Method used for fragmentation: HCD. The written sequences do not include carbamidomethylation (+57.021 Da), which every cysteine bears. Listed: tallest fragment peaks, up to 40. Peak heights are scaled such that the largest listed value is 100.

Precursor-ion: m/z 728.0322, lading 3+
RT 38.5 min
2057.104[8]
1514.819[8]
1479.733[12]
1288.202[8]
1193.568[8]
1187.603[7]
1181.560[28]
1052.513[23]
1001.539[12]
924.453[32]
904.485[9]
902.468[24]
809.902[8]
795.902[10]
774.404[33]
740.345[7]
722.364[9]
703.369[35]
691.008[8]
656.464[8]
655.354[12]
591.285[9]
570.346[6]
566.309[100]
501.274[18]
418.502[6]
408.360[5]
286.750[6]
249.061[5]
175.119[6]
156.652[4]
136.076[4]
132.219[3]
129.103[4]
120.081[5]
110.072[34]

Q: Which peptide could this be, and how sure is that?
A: [+42.0106]-ASRLGAGPGDAGEVQAHPFFR
Conf.: very high

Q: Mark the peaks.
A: [(566.309, "y4"), (703.369, "y5"), (110.072, "imm. H"), (774.404, "y6"), (924.453, "b10"), (1181.560, "b13"), (902.468, "y7"), (1052.513, "b12"), (501.274, "y8²⁺"), (1479.733, "b16"), (655.354, "b7"), (1001.539, "y8"), (591.285, "b13²⁺"), (722.364, "precursor-NH3³⁺"), (1187.603, "y10"), (175.119, "y1"), (120.081, "imm. F")]

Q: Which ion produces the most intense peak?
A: At m/z 566.309: y4, corresponding to the last 4 residues (PFFR), charge 1+.

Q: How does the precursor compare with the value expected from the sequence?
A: The error is +1.5 ppm relative to the theoretical m/z of 728.0311.